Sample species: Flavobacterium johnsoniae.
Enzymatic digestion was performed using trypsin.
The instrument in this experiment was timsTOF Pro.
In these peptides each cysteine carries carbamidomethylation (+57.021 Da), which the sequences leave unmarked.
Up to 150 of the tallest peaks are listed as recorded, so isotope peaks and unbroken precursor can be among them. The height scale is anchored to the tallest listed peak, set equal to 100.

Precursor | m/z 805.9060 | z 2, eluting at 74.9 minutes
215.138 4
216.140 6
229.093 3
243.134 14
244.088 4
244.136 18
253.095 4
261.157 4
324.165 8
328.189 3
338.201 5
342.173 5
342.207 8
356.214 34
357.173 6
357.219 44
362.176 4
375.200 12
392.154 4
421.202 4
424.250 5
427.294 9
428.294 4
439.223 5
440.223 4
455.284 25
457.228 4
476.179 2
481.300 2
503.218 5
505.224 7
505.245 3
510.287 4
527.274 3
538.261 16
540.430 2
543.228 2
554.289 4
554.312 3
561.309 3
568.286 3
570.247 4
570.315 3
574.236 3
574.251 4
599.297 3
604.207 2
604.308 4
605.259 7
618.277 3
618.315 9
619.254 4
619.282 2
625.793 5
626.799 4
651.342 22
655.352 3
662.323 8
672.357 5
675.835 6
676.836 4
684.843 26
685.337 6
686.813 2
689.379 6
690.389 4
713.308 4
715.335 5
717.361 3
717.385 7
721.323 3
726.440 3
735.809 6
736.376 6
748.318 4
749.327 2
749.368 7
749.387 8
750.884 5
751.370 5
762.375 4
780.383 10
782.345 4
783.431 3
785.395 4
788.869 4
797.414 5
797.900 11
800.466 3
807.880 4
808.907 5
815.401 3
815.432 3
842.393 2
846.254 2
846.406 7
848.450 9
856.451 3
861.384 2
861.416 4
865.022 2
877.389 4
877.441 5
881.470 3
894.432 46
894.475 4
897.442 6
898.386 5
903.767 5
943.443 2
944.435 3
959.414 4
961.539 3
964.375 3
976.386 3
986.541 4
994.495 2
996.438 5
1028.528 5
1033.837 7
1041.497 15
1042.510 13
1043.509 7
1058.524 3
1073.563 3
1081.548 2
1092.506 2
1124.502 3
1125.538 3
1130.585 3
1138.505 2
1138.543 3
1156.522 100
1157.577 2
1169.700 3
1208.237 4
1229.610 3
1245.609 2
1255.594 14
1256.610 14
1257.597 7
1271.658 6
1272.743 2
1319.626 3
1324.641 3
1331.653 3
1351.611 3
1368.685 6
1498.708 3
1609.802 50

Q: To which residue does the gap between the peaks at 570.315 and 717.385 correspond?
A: The spacing of 147.070 matches phenylalanine (F), whose residue mass is 147.068.

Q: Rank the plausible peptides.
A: IELVDFNELYNGGK - 99%

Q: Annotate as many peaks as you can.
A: 215.138 (a2) | 229.093 (int(NGG)) | 243.134 (b2) | 261.157 (y3) | 328.189 (int(LVD)) | 338.201 (b3-H2O) | 356.214 (b3) | 375.200 (y4) | 392.154 (int(YNGG)) | 427.294 (a4) | 428.294 (a4 isotope) | 455.284 (b4) | 457.228 (int(ELVD)) | 538.261 (y5) | 570.247 (y10-NH3++) | 570.315 (b5) | 651.342 (y6) | 675.835 (y12-H2O++) | 684.843 (y12++) | 717.385 (b6) | 749.368 (y13++) | 762.375 (y7-H2O) | 780.383 (y7) | 877.389 (y8-NH3) | 894.432 (y8) | 943.443 (b8-NH3) | 1041.497 (y9) | 1073.563 (b9) | 1138.505 (y10-H2O) | 1156.522 (y10) | 1255.594 (y11) | 1368.685 (y12)

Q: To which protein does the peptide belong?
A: Large ribosomal subunit protein bL17 (rplQ, A5FN14), residues 113 to 126.

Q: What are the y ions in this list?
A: y3, y4, y5, y6, y7, y8, y9, y10, y11, y12 and y13.

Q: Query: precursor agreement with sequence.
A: The calculated m/z comes out at 805.9067, for an error of -0.8 ppm.